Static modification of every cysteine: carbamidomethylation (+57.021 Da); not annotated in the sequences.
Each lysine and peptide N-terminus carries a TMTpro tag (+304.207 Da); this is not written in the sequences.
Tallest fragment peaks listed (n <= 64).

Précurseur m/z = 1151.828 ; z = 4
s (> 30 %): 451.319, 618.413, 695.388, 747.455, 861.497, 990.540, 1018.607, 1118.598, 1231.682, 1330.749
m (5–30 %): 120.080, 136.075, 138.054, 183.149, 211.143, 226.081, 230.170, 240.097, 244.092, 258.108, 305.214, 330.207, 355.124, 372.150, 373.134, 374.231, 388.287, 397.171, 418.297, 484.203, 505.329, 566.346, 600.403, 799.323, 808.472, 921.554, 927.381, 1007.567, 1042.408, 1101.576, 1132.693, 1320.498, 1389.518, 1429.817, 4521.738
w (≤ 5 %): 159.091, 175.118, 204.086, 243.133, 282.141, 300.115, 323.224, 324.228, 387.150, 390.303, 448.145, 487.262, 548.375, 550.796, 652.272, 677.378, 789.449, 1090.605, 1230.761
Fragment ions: 451.319 -> y1; 566.346 -> y2; 695.388 -> y3; 808.472 -> y4; 921.554 -> y5; 1018.607 -> y6; 1230.761 -> y8; 418.297 -> b1; 505.329 -> b2; 618.413 -> b3; 747.455 -> b4; 861.497 -> b5; 990.540 -> b6; 1118.598 -> b7; 1231.682 -> b8; 1330.749 -> b9; 1429.817 -> b10; 677.378 -> y3-18; 600.403 -> b3-18; 1101.576 -> b7-17; 390.303 -> a1; 1090.605 -> a7; 183.149 -> internal-LP-28; 211.143 -> internal-LP; 226.081 -> internal-EN-18; 240.097 -> internal-EQ-18; 243.133 -> internal-IE; 244.092 -> internal-EN; 258.108 -> internal-EQ; 324.228 -> internal-LPL; 355.124 -> internal-ENE-18; 372.150 -> internal-NEQ; 373.134 -> internal-ENE; 387.150 -> internal-PSDS; 397.171 -> internal-PPSD; 484.203 -> internal-PPSDS; 120.080 -> Imm-F; 136.075 -> Imm-Y; 159.091 -> Imm-W; 305.214 -> intact tag
Hits:
- ISIENEQLVVGSCSPPSDSWEQDYDSFVLPLLEDK (secure, 99%)
Theoretical neutral mass: 4603.2813 Da
Matched intensity: 84%
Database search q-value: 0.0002
Order not shown by the fragments: G11-F27, V28-L29

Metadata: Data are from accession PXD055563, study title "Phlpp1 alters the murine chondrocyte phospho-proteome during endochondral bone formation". The sample derives from Mus musculus. Sample conditions: material: chondrocytes; extract: total protein (unenriched); fraction: 10. Protein digestion was performed with trypsin. Instrument: Orbitrap Fusion Lumos.